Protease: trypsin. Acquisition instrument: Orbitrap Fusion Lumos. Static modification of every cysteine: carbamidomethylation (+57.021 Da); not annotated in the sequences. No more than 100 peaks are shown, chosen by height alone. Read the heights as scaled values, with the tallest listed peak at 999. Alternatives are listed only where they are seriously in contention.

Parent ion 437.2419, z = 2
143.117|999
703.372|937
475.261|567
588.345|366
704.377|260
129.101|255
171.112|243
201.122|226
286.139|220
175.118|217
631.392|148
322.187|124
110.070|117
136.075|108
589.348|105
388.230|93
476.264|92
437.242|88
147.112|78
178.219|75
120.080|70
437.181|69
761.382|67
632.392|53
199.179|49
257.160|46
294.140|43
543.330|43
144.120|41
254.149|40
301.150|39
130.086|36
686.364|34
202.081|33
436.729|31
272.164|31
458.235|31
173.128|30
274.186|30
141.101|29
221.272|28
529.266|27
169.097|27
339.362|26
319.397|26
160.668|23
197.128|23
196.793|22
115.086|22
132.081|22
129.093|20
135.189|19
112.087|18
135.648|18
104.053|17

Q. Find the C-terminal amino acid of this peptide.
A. R, that is, arginine.

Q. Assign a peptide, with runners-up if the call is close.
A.
* GLDISNVR (confidence 0.99)

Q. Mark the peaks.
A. imm. R-NH3 at 112.09, a2 at 143.12, a2 M+1 at 144.12, b2 at 171.11, internal-IS-CO at 173.13, y1 at 175.12, internal-IS at 201.12, internal-SN at 202.08, y2-NH3 at 257.16, y2 at 274.19, b3 at 286.14, internal-SNV at 301.15, y3 at 388.23, p++ at 437.24, y4-NH3 at 458.24, y4 at 475.26, y4 M+1 at 476.26, y5 at 588.35, y5 M+1 at 589.35, y6 at 703.37, y6 M+1 at 704.38